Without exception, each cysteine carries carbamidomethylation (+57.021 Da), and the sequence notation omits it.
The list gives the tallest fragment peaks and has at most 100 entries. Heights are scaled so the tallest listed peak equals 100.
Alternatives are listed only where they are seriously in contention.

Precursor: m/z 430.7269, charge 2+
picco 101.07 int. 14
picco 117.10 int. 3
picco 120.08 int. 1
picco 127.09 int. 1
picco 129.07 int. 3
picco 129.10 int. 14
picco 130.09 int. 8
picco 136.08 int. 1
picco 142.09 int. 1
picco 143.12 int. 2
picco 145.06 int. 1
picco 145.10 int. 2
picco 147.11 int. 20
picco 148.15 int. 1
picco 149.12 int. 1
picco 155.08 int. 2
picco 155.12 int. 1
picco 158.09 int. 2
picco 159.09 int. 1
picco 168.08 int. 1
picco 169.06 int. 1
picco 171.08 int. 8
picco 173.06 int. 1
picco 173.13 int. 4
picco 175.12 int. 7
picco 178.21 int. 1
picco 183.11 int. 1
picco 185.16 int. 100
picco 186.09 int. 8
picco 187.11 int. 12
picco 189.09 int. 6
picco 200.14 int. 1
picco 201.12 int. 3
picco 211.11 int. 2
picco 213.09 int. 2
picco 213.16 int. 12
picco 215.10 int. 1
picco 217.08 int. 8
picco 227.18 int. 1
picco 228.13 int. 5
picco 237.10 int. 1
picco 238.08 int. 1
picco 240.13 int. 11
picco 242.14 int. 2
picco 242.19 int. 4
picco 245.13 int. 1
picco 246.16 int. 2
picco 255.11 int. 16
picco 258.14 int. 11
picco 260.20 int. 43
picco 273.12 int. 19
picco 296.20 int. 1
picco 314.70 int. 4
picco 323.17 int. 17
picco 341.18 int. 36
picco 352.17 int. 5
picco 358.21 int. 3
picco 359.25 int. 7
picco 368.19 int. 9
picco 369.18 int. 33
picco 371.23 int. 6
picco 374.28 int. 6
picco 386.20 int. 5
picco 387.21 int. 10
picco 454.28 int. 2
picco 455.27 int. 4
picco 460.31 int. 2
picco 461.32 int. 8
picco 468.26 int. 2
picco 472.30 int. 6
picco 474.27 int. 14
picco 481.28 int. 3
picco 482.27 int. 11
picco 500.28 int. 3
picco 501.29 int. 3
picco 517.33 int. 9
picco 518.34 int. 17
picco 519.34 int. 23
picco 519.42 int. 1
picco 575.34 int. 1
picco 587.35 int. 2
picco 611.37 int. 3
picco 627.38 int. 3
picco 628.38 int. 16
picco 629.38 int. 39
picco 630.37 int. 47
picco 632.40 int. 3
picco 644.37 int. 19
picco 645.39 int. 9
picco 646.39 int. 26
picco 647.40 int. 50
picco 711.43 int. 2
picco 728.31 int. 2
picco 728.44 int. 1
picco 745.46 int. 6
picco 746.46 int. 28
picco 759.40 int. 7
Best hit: TDGIDLAR
ID confidence: 90%
PTMs: none
Elemental formula: C35H61N11O14
Monoisotopic mass: 859.4399 Da
Precursor error: -0.8 ppm
Explained intensity: 7%
Fragment matches:
- y6, 644.37
- y4, 474.27
- b2, 217.08
- y7, 759.40
- y1, 175.12
- a2, 189.09
- y5, 587.35
- y2, 246.16
- y1-NH3, 158.09

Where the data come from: Digestion protease: trypsin. Instrument used: Orbitrap Fusion Lumos.